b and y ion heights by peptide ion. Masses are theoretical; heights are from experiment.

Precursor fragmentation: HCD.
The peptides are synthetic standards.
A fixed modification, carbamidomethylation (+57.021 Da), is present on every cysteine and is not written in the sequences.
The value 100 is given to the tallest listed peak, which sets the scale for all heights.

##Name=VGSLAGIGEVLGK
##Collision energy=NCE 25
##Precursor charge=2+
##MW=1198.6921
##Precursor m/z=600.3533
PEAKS
147.113: 9 y1
157.097: 11 b2
204.134: 18 y2
244.129: 22 b3
317.218: 10 y3
357.213: 11 b4
358.221: 2 y7^2
416.287: 5 y4
422.250: 2 y9^2
428.250: 25 b5
478.792: 4 y10^2
485.272: 8 b6
522.308: 10 y11^2
545.329: 3 y5
550.819: 2 y12^2
598.356: 12 b7
602.351: 59 y6
715.435: 15 y7
772.456: 100 y8
784.420: 3 b9
843.493: 70 y9
883.488: 6 b10
956.578: 7 y10
996.572: 4 b11
1043.609: 8 y11
1100.631: 11 y12

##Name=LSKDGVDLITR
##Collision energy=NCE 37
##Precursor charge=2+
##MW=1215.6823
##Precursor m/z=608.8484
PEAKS
175.119: 20 y1
201.123: 8 b2
276.167: 7 y2
389.251: 7 y3
414.727: 2 b8^2
444.245: 5 b4
501.267: 1 b5
502.335: 40 y4
508.790: 19 y9^2
552.306: 9 y10^2
600.335: 4 b6
617.362: 30 y5
715.362: 2 b7
716.430: 9 y6
773.452: 72 y7
828.446: 8 b8
888.479: 100 y8
1016.573: 12 y9
1103.605: 9 y10

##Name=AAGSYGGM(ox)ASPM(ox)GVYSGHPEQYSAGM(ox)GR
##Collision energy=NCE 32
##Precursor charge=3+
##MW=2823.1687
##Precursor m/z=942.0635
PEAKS
143.081: 19 b2
175.119: 10 y1
200.103: 16 b3
232.140: 7 y2
287.135: 23 b4
379.169: 6 y7^2
507.220: 6 b6
507.234: 6 y5
556.245: 20 y10^2
594.266: 17 y6
653.286: 7 y12^2
696.802: 13 y13^2
757.330: 10 y7
778.333: 23 y14^2
782.314: 10 b9
856.378: 20 y16^2
885.388: 7 y8
978.422: 98 y18^2
1021.938: 31 y19^2
1057.457: 18 y20^2
1111.484: 100 y10
1159.478: 10 b23^2
1159.485: 10 y22^2
1187.996: 23 y23^2
1269.528: 9 y24^2
1305.564: 16 y12
1392.596: 16 y13
1555.659: 17 y14

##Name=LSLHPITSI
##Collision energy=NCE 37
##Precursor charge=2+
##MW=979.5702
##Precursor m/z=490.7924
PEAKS
110.071: 100 immonium H
132.102: 92 y1
201.123: 28 b2
219.134: 75 y2
274.663: 1 b5^2
314.207: 1 b3
451.266: 93 b4
530.318: 18 y5
548.319: 27 b5
661.403: 18 b6
667.377: 2 y6
762.451: 6 b7
849.483: 6 b8
867.493: 4 y8

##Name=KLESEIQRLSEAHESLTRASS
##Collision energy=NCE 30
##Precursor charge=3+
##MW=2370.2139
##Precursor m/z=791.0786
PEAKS
242.186: 13 b2
371.229: 12 b3
492.777: 4 b8^2
494.246: 18 y9^2
521.268: 7 y5
529.765: 15 y10^2
634.352: 11 y6
657.357: 7 b11^2
692.875: 8 b12^2
721.384: 35 y7
761.405: 21 b13^2
772.395: 12 y14^2
825.926: 14 b14^2
836.424: 11 y15^2
850.427: 33 y8
892.966: 18 y16^2
957.487: 8 y17^2
987.485: 8 y9
1001.003: 55 y18^2
1058.522: 5 y10
1065.525: 100 y19^2
1122.067: 80 y20^2
1384.743: 5 b12

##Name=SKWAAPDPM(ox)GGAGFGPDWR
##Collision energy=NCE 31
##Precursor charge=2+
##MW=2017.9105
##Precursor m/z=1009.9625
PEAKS
175.119: 17 y1
216.134: 25 b2
361.198: 100 y2
402.214: 21 b3
473.251: 23 b4
544.288: 64 b5
573.278: 5 y4
630.299: 14 y5
632.282: 23 y12^2
738.322: 22 y14^2
756.367: 24 b7
773.841: 8 y15^2
834.389: 14 y7
902.399: 5 y17^2
905.426: 5 y8
962.448: 8 y9
1019.469: 11 y10
1263.557: 68 y12
1475.637: 50 y14
1546.674: 11 y15
1617.711: 5 y16